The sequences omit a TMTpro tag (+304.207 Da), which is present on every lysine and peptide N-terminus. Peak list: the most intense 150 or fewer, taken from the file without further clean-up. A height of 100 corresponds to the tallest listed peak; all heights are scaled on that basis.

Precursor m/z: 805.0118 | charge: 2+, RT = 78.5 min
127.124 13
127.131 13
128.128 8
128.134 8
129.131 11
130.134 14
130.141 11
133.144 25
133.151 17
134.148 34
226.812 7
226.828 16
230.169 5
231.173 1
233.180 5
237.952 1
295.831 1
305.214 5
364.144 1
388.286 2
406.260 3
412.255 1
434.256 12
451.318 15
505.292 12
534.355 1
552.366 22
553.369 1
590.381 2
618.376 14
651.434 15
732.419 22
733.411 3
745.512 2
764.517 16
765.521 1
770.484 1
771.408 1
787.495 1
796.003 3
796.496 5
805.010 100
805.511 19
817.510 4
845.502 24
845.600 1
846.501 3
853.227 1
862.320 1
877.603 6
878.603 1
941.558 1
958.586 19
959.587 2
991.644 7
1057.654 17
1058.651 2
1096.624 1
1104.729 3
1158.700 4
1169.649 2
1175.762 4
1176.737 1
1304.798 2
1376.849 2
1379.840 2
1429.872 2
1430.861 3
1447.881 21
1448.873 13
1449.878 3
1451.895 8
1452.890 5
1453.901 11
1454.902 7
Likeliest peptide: EALNILVTK
ID confidence: confident
Mods: only the fixed ones; Elemental formula: C61[13C]14H131N13[15N]4O20; Calculated monoisotopic mass: 1608.0107 Da; Error: -1.1 ppm; Matched intensity: 79%; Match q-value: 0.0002; Protein: Putative methyl accepting chemotaxis protein (Bd1340, Q6MNB9); Residues: 141-149; Species: Bdellovibrio bacteriovorus; Residues the ladder does not order: none
Assigned peaks: 127.12 -> reporter; 127.13 -> reporter; 128.13 -> reporter; 128.13 -> reporter; 129.13 -> reporter; 130.13 -> reporter; 130.14 -> reporter; 133.14 -> reporter; 133.15 -> reporter; 134.15 -> reporter; 305.21 -> intact tag; 406.26 -> a1; 412.26 -> int(ALNI); 434.26 -> b1; 451.32 -> y1; 505.29 -> b2; 534.36 -> y2-H2O; 552.37 -> y2; 553.37 -> y2 isotope; 590.38 -> a3; 618.38 -> b3; 651.43 -> y3; 732.42 -> b4; 764.52 -> y4; 765.52 -> y4 isotope; 796.00 -> prec-H2O++; 796.50 -> prec-NH3++; 805.01 -> prec++; 805.51 -> prec++ isotope; 817.51 -> a5; 845.50 -> b5; 846.50 -> b5 isotope; 877.60 -> y5; 878.60 -> y5 isotope; 941.56 -> b6-NH3; 958.59 -> b6; 959.59 -> b6 isotope; 991.64 -> y6; 1057.65 -> b7; 1058.65 -> b7 isotope; 1104.73 -> y7; 1158.70 -> b8; 1175.76 -> y8

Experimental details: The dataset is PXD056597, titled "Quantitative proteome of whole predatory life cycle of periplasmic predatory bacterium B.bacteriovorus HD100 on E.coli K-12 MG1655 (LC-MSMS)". Organism(s): Bdellovibrio bacteriovorus HD100. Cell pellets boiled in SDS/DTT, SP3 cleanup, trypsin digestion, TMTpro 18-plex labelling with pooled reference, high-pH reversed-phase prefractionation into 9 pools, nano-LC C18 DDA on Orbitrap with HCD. Conditions of this sample: strain: HD100 and K-12 MG1655; material: cell pellet; genotype: wild type; medium: Ca/HEPES buffer. The digesting enzyme was trypsin. Spectra were acquired on Orbitrap Fusion Lumos.